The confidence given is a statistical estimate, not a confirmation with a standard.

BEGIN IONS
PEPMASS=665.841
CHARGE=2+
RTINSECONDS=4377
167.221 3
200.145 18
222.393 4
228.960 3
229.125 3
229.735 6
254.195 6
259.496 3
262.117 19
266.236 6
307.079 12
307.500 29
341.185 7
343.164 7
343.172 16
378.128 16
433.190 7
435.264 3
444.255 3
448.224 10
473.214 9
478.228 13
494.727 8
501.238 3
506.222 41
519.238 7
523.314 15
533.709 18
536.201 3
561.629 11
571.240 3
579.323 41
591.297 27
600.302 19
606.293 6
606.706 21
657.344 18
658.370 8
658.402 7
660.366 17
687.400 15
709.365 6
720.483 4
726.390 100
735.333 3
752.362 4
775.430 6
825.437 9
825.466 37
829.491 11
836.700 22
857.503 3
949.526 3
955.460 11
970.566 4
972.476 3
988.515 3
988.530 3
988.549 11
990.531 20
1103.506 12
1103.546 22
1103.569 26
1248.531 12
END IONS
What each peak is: {"343.164": "b3", "435.264": "y3", "478.228": "a4", "506.222": "b4", "579.323": "y5", "600.302": "y10-NH3 2+", "709.365": "y6-NH3", "726.390": "y6", "735.333": "b6-NH3", "752.362": "b6", "825.466": "y7", "988.530": "y8", "1103.546": "y9"}
Ranked matches:
#1 NLDYVFGSFLR: very strong
Modified residues: none; Elemental formula: C63H91N15O17; Theoretical neutral mass: 1329.6717 Da; From protein: N-acylethanolamine-hydrolyzing acid amidase (NAAA, A0AAA9TFI7); Neutral mass: 1329.667 Da; Order not fixed by the main ion series: N1-L2, G7-S8, F9-R11

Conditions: Species of origin: Bos taurus. Digestion: trypsin. Analysis was carried out on timsTOF Pro.